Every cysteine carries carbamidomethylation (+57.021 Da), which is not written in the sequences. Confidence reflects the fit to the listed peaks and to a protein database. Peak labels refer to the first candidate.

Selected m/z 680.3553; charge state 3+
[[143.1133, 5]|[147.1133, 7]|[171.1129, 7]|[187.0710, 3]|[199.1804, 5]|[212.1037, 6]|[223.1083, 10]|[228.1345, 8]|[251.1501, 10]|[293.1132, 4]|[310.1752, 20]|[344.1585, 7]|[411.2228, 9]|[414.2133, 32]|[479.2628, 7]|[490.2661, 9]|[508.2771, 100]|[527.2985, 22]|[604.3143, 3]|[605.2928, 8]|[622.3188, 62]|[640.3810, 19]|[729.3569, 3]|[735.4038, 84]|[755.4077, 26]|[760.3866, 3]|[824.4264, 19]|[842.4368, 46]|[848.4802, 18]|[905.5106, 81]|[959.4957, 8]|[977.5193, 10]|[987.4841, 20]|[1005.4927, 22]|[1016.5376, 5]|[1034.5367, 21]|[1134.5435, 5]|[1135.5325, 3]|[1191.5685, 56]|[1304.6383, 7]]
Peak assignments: 147.11 -> y1+ | 310.18 -> y2+ | 411.22 -> y3+ | 508.28 -> y4+ | 622.32 -> y5+ | 735.40 -> y6+ | 848.48 -> y7+ | 905.51 -> y8+ | 1034.54 -> y9+ | 414.21 -> b3+ | 527.30 -> b4+ | 640.38 -> b5+ | 755.41 -> b6+ | 842.44 -> b7+ | 1005.49 -> b8+ | 1134.54 -> b9+ | 1191.57 -> b10+ | 1304.64 -> b11+ | 490.27 -> y4-H2O+ | 604.31 -> y5-H2O+ | 605.29 -> y5-NH3+ | 1016.54 -> y9-H2O+ | 824.43 -> b7-H2O+ | 987.48 -> b8-H2O+ | 171.11 -> internal GL | 187.07 -> internal EG | 212.10 -> internal NP | 228.13 -> internal LN | 251.15 -> internal LH | 293.11 -> internal YE | 479.26 -> internal HLLD
Match: YLHLLDSYEGLLNPTYK (near certain)
Modified residues: none; Chemical formula: C96H143N21O28; Calculated mass: 2038.0411 Da; Precursor error: +1.4 ppm; Share of listed intensity explained: 93%; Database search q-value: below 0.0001; Protein match: TAP42 protein (SMACR_00948, A0A8S8ZRS1); Position in protein: 186-202; Taxon: Sordaria macrospora; Observed mass: 2038.044 Da

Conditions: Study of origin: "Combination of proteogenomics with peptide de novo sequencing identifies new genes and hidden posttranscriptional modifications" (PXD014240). The biological source of the sample is Sordaria macrospora. The sample: strain: R19027 (wild type); genotype: wild type; genome: PRJNA391581; material: mycelium; time: 7 days; medium: BMM liquid medium; method: trypsin digestion, pH 8. Enzyme used for proteolysis: trypsin.